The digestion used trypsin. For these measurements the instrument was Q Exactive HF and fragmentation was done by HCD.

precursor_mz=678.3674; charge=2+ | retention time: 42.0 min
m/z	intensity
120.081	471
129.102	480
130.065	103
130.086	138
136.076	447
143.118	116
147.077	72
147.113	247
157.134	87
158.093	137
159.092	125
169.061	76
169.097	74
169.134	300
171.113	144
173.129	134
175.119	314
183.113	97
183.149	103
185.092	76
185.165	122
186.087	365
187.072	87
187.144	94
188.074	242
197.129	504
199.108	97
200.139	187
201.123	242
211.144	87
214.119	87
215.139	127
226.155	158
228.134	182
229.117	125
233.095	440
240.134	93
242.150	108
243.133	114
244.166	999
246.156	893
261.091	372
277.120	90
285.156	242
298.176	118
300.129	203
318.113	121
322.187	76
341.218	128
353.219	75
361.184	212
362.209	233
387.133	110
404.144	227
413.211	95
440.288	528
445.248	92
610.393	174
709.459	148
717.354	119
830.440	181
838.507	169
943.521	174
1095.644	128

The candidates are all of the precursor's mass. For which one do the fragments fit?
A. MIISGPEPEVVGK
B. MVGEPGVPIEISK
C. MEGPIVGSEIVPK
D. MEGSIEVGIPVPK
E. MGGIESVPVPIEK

D fits best.

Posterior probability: 99%
Annotation: 129.102 y1-H2O, 130.086 y1-NH3, 147.113 y1, 226.155 y2-H2O, 233.095 a2, 244.166 y2, 261.091 b2, 318.113 b3, 387.133 b4-H2O, 440.288 y4, 610.393 y6, 709.459 y7, 838.507 y8, 1095.644 y11